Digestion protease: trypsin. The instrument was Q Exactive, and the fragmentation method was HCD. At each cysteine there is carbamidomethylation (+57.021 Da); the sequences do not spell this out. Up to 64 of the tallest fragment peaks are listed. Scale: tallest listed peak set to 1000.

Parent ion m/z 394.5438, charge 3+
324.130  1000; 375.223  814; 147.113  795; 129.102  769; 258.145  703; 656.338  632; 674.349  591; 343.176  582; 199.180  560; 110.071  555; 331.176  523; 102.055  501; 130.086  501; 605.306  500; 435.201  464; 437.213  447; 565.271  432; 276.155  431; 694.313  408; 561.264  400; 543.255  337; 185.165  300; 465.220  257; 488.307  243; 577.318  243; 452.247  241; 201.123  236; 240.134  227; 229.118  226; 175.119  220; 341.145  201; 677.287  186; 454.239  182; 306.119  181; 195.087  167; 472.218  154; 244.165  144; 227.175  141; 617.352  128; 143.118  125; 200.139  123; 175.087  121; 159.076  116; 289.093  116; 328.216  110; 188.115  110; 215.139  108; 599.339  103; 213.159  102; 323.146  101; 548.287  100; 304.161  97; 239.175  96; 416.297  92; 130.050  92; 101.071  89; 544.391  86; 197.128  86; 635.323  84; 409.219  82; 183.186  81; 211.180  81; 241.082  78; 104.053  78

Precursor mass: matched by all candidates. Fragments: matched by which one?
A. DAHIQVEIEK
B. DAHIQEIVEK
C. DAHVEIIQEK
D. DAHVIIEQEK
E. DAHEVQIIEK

Answer: B

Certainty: almost certain, 99%
Peak identities: 147.113 y1 +K | 276.155 y2 +E | 375.223 y3 +V | 188.115 y3^2 | 488.307 y4 +I | 617.352 y5 +E | 324.130 b3 +DAH | 437.213 b4 +I | 565.271 b5 +Q | 694.313 b6 +E | 129.102 y1-H2O | 130.086 y1-NH3 | 258.145 y2-H2O | 599.339 y5-H2O | 306.119 b3-H2O | 677.287 b6-NH3 | 159.076 a2 | 409.219 a4 | 101.071 Q immonium | 102.055 E immonium | 110.071 H immonium